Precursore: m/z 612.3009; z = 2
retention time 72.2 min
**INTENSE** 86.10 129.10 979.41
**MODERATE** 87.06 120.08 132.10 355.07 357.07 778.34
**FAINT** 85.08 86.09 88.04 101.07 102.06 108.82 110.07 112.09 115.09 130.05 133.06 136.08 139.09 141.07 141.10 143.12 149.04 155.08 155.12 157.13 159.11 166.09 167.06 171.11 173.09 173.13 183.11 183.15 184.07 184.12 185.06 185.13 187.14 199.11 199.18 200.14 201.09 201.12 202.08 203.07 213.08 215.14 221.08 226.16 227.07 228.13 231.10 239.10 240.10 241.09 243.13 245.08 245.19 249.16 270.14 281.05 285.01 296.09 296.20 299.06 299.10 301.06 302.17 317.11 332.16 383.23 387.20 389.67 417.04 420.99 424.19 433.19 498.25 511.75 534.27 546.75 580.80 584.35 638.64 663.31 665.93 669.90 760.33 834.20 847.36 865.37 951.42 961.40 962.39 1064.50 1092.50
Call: RETFEDSNLI 99%
Molecular formula: C52H82N14O20
Monoisotopic mass: 1222.5830 Da
Backbone bonds with an ion: 7 of 9
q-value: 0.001
Protein match: Asparagine synthetase [glutamine-hydrolyzing] (ASNS, P08243)
Residues: 449-458
Order not shown by the fragments: R1-T3
Labelled peaks: {"Imm-L/I": 86.10, "Imm-N": 87.06, "Imm-D": 88.04, "Imm-E": 102.06, "Imm-R-NH3": 112.09, "Imm-F": 120.08, "y1": 132.10, "internal-SN-H2O": 184.07, "internal-DS-H2O": 185.06, "internal-NL-CO": 200.14, "internal-SN": 202.08, "internal-DS": 203.07, "internal-ED-H2O": 227.07, "internal-NL": 228.13, "internal-ET": 231.10, "internal-ED": 245.08, "y2": 245.19, "internal-DSN-H2O": 299.10, "internal-DSN": 317.11, "b5^2": 332.16, "b3": 387.20, "b6^2": 389.67, "b7-H2O^2": 424.19, "b7^2": 433.19, "b4": 534.27, "b9^2": 546.75, "b5": 663.31, "b6-H2O": 760.33, "b6": 778.34, "b7-H2O": 847.36, "b7": 865.37, "a8": 951.42, "b8-H2O": 961.40, "b8-NH3": 962.39, "b8": 979.41, "a9": 1064.50, "b9": 1092.50}

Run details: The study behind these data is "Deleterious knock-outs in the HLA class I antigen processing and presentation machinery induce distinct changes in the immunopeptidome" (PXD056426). The sample material stems from Homo sapiens. Conditions of this sample: strain: HAP1; material: cultured cells; extract: HLA class I immunopeptides (W6/32 immunoprecipitation). No enzymatic digestion preceded the measurement of these peptides. Acquisition: HCD on Q Exactive HF.